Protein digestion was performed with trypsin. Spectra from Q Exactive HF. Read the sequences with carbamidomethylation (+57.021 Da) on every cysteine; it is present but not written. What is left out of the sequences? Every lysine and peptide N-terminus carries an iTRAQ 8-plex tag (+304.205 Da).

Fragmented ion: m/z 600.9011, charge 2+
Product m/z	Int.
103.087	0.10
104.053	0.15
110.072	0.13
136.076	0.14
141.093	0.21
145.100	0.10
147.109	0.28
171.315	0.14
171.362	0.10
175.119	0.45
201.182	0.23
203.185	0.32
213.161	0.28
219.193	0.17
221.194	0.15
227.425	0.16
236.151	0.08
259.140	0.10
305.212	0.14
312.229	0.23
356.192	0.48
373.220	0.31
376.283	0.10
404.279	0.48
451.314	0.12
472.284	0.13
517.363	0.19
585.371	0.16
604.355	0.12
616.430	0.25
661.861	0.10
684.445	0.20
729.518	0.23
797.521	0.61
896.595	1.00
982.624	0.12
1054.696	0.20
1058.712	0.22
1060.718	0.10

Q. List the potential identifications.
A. VLVLVPTR
ID confidence: near certain

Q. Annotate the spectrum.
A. 175.119 (y1), 373.220 (y3), 472.284 (y4), 585.371 (y5), 684.445 (y6), 797.521 (y7), 404.279 (b1), 517.363 (b2), 616.430 (b3), 729.518 (b4), 259.140 (y2-NH3), 356.192 (y3-NH3), 376.283 (a1), 213.161 (int. LV), 312.229 (int. VLV), 305.212 (intact tag)

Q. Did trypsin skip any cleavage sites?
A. No.